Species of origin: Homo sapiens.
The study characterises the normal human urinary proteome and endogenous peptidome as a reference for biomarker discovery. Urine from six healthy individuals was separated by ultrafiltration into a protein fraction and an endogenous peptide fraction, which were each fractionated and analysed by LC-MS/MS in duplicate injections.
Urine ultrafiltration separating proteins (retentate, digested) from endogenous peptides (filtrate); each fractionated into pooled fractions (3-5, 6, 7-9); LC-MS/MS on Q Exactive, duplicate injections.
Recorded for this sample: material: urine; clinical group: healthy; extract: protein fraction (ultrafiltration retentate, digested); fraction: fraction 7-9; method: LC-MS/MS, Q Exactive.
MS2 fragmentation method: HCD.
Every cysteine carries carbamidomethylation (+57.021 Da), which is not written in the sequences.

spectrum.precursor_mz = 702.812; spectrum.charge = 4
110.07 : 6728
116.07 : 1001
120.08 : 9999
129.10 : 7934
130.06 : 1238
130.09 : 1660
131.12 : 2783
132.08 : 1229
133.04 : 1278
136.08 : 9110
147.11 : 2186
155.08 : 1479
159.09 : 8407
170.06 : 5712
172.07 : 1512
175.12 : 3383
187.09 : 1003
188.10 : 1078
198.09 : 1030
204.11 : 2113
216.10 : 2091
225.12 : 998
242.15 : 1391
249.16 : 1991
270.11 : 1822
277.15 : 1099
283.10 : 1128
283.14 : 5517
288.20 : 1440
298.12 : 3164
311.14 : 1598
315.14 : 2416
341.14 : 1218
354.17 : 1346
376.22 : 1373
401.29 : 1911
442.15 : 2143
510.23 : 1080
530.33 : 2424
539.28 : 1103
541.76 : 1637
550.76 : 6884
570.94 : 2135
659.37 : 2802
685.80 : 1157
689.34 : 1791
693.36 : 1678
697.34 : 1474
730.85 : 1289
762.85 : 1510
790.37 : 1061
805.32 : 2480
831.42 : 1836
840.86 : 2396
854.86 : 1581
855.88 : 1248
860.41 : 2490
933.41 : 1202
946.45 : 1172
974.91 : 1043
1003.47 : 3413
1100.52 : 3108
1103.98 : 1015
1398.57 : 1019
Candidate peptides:
- FYSEKECREYCGVPGDGDEELLR, confident
Modifications: only the fixed ones
Elemental formula: C119H178N32O43S2
Monoisotopic mass: 2807.2167 Da
Matched intensity: 42%
Protein: Protein AMBP (AMBP, P02760)
Fragment assignments: 120.08 = imm. F; 136.08 = imm. Y; 550.76 = y10++; 283.14 = a2+; 1003.47 = y9+; 175.12 = y1+; 1100.52 = y10+; 659.37 = y5+; 805.32 = b12++; 530.33 = y4+; 442.15 = int PGDGD; 401.29 = y3+; 831.42 = y7+; 270.11 = int PGD; 541.76 = y10-H2O++; 311.14 = b2+; 854.86 = b13++; 288.20 = y2+; 133.04 = imm. C(cam); 946.45 = y8+